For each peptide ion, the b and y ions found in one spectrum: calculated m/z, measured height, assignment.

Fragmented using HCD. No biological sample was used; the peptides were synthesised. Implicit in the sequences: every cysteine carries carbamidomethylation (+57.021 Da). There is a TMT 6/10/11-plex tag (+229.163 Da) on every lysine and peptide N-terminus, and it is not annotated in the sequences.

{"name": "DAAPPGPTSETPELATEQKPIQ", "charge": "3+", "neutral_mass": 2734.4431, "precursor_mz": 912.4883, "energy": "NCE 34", "ions": {"147.076": [23, "y1"], "260.160": [5, "y2"], "345.197": [41, "b1"], "357.213": [20, "y3"], "416.234": [16, "b2"], "487.271": [100, "b3"], "584.324": [20, "b4"], "714.471": [17, "y4"], "738.398": [47, "b6"], "842.530": [12, "y5"], "936.499": [13, "b8"], "971.572": [10, "y6"], "1023.531": [5, "b9"], "1072.620": [12, "y7"], "1143.657": [13, "y8"], "1152.573": [9, "b10"], "1190.126": [7, "b19++"], "1253.621": [17, "b11"], "1479.716": [7, "b13"], "1482.837": [12, "y11"]}}

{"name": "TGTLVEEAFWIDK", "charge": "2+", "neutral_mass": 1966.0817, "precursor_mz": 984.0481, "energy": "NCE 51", "ions": {"331.218": [35, "b1"], "376.276": [37, "y1"], "388.239": [46, "b2"], "489.287": [100, "b3"], "491.303": [10, "y2"], "602.371": [59, "b4"], "604.387": [4, "y3"], "701.440": [26, "b5"], "790.466": [1, "y4"], "830.482": [22, "b6"], "959.525": [11, "b7"], "1030.562": [2, "b8"]}}

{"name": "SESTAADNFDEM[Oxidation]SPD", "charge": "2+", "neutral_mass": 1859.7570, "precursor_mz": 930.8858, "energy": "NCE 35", "ions": {"231.098": [100, "y2"], "317.202": [5, "b1"], "318.130": [21, "y3"], "446.245": [11, "b2"], "465.165": [1, "y4"], "533.277": [8, "b3"], "634.325": [19, "b4"], "705.362": [28, "b5"], "776.399": [23, "b6"], "891.426": [35, "b7"], "1005.469": [21, "b8"], "1152.537": [6, "b9"], "1267.564": [14, "b10"], "1396.607": [8, "b11"], "1543.642": [2, "b12"]}}